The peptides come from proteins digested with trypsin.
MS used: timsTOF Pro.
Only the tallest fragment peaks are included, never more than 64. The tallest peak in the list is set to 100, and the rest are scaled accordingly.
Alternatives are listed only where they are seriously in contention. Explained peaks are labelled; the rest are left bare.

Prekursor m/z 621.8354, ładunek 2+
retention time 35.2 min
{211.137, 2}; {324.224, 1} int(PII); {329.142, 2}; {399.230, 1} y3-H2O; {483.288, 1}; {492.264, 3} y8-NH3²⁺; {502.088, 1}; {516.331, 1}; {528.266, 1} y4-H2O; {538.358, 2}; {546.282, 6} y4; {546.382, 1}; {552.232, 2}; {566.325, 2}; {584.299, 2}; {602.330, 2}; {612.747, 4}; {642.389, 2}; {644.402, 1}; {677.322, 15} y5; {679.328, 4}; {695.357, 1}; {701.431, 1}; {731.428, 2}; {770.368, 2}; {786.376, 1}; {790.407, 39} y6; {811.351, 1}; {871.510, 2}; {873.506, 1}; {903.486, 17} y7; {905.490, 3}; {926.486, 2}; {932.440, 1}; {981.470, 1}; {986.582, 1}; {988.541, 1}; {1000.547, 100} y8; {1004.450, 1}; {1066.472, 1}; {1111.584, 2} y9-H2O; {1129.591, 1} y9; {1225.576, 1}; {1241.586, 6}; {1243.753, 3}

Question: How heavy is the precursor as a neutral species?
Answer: 1241.656 Da, i.e. (m/z − 1.00728) × 2.

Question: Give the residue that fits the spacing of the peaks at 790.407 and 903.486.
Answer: That is a gap of 113.079, so it matches leucine or isoleucine (L/I) (residue mass 113.084).

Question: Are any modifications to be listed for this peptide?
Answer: No.

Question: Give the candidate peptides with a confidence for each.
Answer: LEPIIMELER - near certain

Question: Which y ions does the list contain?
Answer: y4, y5, y6, y7, y8 and y9.

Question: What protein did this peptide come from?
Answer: fructose-2,6-bisphosphate 2-phosphatase (PDIGIT_LOCUS12717, A0A9W4UNR0), residues 372 to 381.

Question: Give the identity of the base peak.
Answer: m/z 1000.547 corresponds to y8, i.e. the last 8 residues (PIIMELER), charge 1+.

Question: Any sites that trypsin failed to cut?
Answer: None were missed.